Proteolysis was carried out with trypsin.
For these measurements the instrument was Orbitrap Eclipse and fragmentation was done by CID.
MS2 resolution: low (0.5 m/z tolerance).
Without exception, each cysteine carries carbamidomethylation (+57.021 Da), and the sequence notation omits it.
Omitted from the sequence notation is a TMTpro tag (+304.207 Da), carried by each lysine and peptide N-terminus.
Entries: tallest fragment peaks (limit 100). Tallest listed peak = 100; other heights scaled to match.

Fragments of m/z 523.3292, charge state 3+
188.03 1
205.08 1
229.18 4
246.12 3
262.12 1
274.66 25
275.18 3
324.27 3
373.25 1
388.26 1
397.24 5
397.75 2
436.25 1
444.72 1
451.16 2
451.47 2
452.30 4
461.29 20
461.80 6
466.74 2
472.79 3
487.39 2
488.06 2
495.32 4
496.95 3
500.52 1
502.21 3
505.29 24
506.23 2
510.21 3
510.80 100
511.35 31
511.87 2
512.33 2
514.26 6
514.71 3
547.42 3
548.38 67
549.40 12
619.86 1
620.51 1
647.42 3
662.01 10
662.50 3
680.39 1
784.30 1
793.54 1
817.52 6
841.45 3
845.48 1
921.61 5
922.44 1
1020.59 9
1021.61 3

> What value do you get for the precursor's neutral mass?
Applying (m/z − 1.00728) × 3 yields 1566.966 Da.

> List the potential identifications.
EVFLQVPK
Assignment confidence: 98%

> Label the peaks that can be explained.
y1 = 451.47; y2 = 548.38; y2 2+ = 274.66; y3 = 647.42; y3 2+ = 324.27; b4 2+ = 397.24; b5 = 921.61; b5 2+ = 461.29; b6 = 1020.59; b6 2+ = 510.80; b3-H2O = 662.50; b5-H2O 2+ = 452.30; a2 = 505.29; y2 13C = 549.40; b5 13C = 922.44; b6 13C = 1021.61

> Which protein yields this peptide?
Phosphate transport system permease protein (KY5_3810, A0A291QB87), residues 212 to 219.